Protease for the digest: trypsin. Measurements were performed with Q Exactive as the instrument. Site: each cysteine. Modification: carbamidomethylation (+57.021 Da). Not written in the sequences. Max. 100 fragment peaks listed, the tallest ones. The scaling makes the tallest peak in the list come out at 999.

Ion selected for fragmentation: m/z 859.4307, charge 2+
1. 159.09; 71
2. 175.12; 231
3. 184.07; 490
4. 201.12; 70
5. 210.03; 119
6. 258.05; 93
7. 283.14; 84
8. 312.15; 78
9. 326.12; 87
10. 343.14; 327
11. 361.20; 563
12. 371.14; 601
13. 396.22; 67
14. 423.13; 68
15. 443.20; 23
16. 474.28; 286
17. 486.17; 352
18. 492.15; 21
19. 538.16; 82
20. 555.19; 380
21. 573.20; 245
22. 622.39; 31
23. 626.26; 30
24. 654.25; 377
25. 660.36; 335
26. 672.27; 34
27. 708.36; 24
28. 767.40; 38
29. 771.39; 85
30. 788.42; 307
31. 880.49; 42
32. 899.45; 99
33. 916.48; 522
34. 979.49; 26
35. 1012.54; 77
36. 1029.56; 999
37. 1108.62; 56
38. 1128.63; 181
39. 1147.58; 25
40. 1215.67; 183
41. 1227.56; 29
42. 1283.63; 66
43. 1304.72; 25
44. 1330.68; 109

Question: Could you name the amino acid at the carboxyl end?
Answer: Arginine, i.e. R.

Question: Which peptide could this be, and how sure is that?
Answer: CNLDSVLQQWIWR (confidence 0.99)

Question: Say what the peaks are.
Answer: y_1 +R (175.12) | y_2 +W (361.20) | y_3 +I (474.28) | y_4 +W (660.36) | y_5 +Q (788.42) | y_6 +Q (916.48) | y_7 +L (1029.56) | y_8 +V (1128.63) | y_9 +S (1215.67) | y_10 +D (1330.68) | y_5-17 (771.39) | y_6-17 (899.45) | y_7-17 (1012.54) | b_2-17 (258.05) | b_3-17 (371.14) | b_4-17 (486.17) | b_5-17 (573.20) | b_6-17 (672.27) | int QQW (443.20) | W immonium (159.09)

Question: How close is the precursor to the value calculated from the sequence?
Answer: The mass error is +3.6 ppm, as the calculated m/z is 859.4276.